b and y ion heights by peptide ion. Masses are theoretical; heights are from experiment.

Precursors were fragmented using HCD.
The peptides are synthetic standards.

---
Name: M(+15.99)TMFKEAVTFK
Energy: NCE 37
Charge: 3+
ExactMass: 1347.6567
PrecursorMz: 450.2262
peak_mz: [147.113, 249.090, 294.181, 395.229, 411.740, 485.274, 494.297, 565.334, 694.377, 822.472, 969.540]
height: [1000, 223, 534, 444, 47, 74, 181, 240, 350, 173, 172]
ann: ["y1", "b2", "y2", "y3", "y7(2+)", "y8(2+)", "y4", "y5", "y6", "y7", "y8"]

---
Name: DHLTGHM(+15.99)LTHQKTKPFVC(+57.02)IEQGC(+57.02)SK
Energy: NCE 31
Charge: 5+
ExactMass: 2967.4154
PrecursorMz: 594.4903
peak_mz: [147.113, 234.145, 253.093, 331.156, 366.177, 394.175, 404.674, 451.197, 467.225, 472.566, 506.249, 524.246, 579.255, 580.269, 663.344, 708.298, 716.687, 721.035, 754.382, 770.046, 797.396, 821.382, 868.422, 912.433, 981.413, 1324.602]
height: [208, 236, 1000, 210, 226, 80, 73, 609, 63, 85, 67, 102, 730, 292, 288, 989, 426, 109, 200, 92, 176, 419, 83, 133, 159, 71]
ann: ["y1", "y2", "b2", "b6(2+)", "b3", "y3", "b7(2+)", "y4", "b4", "b12(3+)", "b13(3+)", "b5", "y5", "b10(2+)", "b17(3+)", "y6", "b18(3+)", "y18(3+)", "b19(3+)", "y19(3+)", "b20(3+)", "y7", "y22(3+)", "b23(3+)", "y8", "y11"]

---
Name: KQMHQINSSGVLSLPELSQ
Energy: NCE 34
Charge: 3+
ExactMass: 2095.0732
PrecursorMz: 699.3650
peak_mz: [147.076, 234.108, 347.193, 525.260, 556.269, 573.288, 605.803, 653.319, 662.346, 705.862, 762.404, 766.403, 984.496]
height: [1000, 388, 42, 43, 158, 99, 134, 62, 99, 111, 56, 75, 49]
ann: ["y1", "y2", "y3", "b4", "b10(2+)", "y5", "b11(2+)", "b5", "b12(2+)", "b13(2+)", "b14(2+)", "b6", "y18(2+)"]

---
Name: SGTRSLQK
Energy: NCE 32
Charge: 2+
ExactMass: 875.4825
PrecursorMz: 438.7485
peak_mz: [145.061, 147.113, 275.171, 301.666, 489.242, 602.326, 730.384]
height: [107, 618, 75, 90, 237, 819, 1000]
ann: ["b2", "y1", "y2", "b6(2+)", "b5", "b6", "b7"]

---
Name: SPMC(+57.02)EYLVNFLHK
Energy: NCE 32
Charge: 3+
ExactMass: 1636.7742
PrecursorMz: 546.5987
peak_mz: [147.113, 185.092, 272.666, 284.172, 316.133, 329.687, 379.221, 397.256, 435.763, 476.163, 517.295, 544.324, 605.206, 658.367, 661.832, 727.352, 757.436, 768.269, 775.878, 870.520, 881.353, 980.422, 1033.583, 1094.464, 1162.625, 1322.656]
height: [176, 177, 27, 596, 30, 108, 125, 243, 24, 105, 19, 293, 455, 1000, 125, 82, 620, 572, 28, 167, 256, 39, 124, 17, 63, 18]
ann: ["y1", "b2", "y4(2+)", "y2", "b3", "y5(2+)", "y6(2+)", "y3", "y7(2+)", "b4", "y8(2+)", "y4", "b5", "y5", "y10(2+)", "y11(2+)", "y6", "b6", "y12(2+)", "y7", "b7", "b8", "y8", "b9", "y9", "y10"]

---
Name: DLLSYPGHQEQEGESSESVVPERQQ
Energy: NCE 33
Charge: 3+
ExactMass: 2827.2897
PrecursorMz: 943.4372
peak_mz: [147.076, 229.118, 329.169, 342.202, 429.234, 431.236, 560.279, 657.331, 727.831, 756.400, 855.468, 942.500, 1071.543, 1158.575, 1268.591]
height: [250, 273, 80, 77, 88, 80, 48, 1000, 22, 359, 133, 154, 78, 39, 28]
ann: ["y1", "b2", "y5(2+)", "b3", "b4", "y3", "y4", "y5", "b13(2+)", "y6", "y7", "y8", "y9", "y10", "b11"]

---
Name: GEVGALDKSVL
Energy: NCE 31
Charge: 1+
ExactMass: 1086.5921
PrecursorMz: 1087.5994
peak_mz: [187.071, 286.140, 343.161, 414.198, 446.297, 527.282, 561.324, 642.309, 674.408, 745.445, 770.404, 802.467, 857.436, 901.535, 956.505]
height: [121, 135, 202, 546, 502, 295, 338, 259, 147, 56, 204, 126, 1000, 135, 562]
ann: ["b2", "b3", "b4", "b5", "y4", "b6", "y5", "b7", "y6", "y7", "b8", "y8", "b9", "y9", "b10"]

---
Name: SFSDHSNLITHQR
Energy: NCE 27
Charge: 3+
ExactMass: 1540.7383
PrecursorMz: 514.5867
peak_mz: [175.119, 220.622, 235.108, 271.146, 303.178, 327.688, 384.230, 388.154, 440.236, 444.696, 484.767, 541.284, 551.762, 553.297, 574.226, 610.810, 654.326, 727.860, 767.452, 775.301, 881.495, 888.385, 968.527, 1001.469]
height: [76, 49, 187, 133, 70, 44, 26, 31, 255, 61, 54, 938, 45, 254, 26, 102, 1000, 102, 23, 164, 42, 460, 82, 60]
ann: ["y1", "y3(2+)", "b2", "y4(2+)", "y2", "y5(2+)", "y6(2+)", "b7(2+)", "y3", "b8(2+)", "y8(2+)", "y4", "b10(2+)", "y9(2+)", "b5", "y10(2+)", "y11(2+)", "y12(2+)", "y6", "b7", "y7", "b8", "y8", "b9"]

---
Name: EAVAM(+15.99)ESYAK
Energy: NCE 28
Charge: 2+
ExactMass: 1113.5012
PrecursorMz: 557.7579
peak_mz: [147.113, 201.087, 218.150, 300.155, 371.193, 372.665, 381.213, 408.184, 457.718, 468.245, 597.288, 744.323, 815.360, 914.429]
height: [262, 421, 192, 108, 26, 119, 105, 361, 319, 188, 346, 498, 1000, 303]
ann: ["y1", "b2", "y2", "b3", "b4", "y6(2+)", "y3", "y7(2+)", "y8(2+)", "y4", "y5", "y6", "y7", "y8"]

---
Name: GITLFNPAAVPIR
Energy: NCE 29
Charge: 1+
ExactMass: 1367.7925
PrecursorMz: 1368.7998
peak_mz: [175.119, 385.256, 484.324, 532.313, 555.361, 646.356, 723.451, 814.446, 837.494, 885.483, 984.551, 984.562, 1097.647, 1194.688, 1311.778]
height: [456, 1000, 178, 95, 177, 205, 663, 210, 205, 469, 983, 983, 77, 118, 138]
ann: ["y1", "y3", "y4", "b5", "y5", "b6", "y7", "b8", "y8", "b9", "b10", "y9", "y10", "b12", "y12"]

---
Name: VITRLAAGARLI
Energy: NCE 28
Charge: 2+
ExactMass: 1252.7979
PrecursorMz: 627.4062
peak_mz: [132.102, 213.160, 245.186, 314.207, 401.287, 427.266, 470.309, 470.806, 505.317, 521.330, 529.346, 561.859, 600.383, 654.430, 671.420, 725.467, 782.488, 784.504, 853.525]
height: [57, 166, 166, 35, 49, 34, 144, 40, 1000, 98, 150, 317, 149, 100, 264, 94, 22, 230, 87]
ann: ["y1", "b2", "y2", "b3", "y3", "b9(2+)", "b4", "y9(2+)", "b10(2+)", "y10(2+)", "y5", "b11(2+)", "y6", "b6", "y7", "b7", "b8", "y8", "b9"]

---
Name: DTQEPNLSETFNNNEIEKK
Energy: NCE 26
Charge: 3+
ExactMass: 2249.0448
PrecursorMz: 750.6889
peak_mz: [147.113, 217.082, 275.208, 345.140, 404.250, 474.183, 618.815, 683.336, 726.852, 783.394, 798.363, 840.415, 874.463, 888.942, 953.463, 988.506, 1017.492, 1236.622, 1452.697]
height: [6, 63, 22, 63, 6, 113, 7, 7, 50, 23, 9, 29, 6, 1000, 218, 17, 88, 15, 16]
ann: ["y1", "b2", "y2", "b3", "y3", "b4", "y10(2+)", "y11(2+)", "y12(2+)", "y13(2+)", "b7", "y14(2+)", "y7", "y15(2+)", "y16(2+)", "y8", "y17(2+)", "y10", "y12"]

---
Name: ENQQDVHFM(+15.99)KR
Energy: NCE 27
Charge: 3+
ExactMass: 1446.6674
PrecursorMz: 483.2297
peak_mz: [175.119, 225.628, 244.093, 299.163, 303.214, 367.692, 372.151, 417.226, 474.740, 538.769, 597.318, 602.798, 615.237, 659.820, 734.377, 833.445, 948.472]
height: [104, 6, 101, 63, 23, 345, 52, 665, 1000, 687, 169, 412, 13, 161, 60, 16, 19]
ann: ["y1", "y3(2+)", "b2", "y4(2+)", "y2", "y5(2+)", "b3", "y6(2+)", "y7(2+)", "y8(2+)", "y4", "y9(2+)", "b5", "y10(2+)", "y5", "y6", "y7"]

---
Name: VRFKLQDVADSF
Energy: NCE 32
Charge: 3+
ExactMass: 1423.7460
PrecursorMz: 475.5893
peak_mz: [166.086, 253.118, 256.177, 386.745, 403.245, 444.259, 493.793, 529.311, 531.340, 586.825, 630.341, 644.424, 772.483, 887.510]
height: [1000, 124, 72, 76, 39, 333, 173, 92, 62, 188, 37, 74, 76, 132]
ann: ["y1", "y2", "b2", "b6(2+)", "b3", "b7(2+)", "b8(2+)", "b9(2+)", "b4", "b10(2+)", "b11(2+)", "b5", "b6", "b7"]